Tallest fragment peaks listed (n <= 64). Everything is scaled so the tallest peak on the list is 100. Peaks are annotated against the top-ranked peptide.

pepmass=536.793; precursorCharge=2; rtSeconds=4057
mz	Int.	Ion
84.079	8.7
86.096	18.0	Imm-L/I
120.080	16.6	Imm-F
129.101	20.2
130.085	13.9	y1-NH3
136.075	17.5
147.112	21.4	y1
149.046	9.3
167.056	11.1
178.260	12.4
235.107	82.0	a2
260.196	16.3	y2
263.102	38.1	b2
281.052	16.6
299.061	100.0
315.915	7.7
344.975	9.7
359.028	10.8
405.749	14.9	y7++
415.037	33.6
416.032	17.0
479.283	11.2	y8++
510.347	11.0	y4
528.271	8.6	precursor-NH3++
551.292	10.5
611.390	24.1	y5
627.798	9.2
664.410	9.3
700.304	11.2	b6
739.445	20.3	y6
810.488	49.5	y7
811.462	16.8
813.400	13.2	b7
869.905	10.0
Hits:
#1 DFAQTHILK: 99%
Chemical formula: C49H77N13O14; Backbone bonds with an ion: 8 of 8; Measured neutral mass: 1071.571 Da

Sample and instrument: Sample details: organism: Saccharomyces cerevisiae. For digestion, trypsin was used. Fragmentation was carried out by HCD.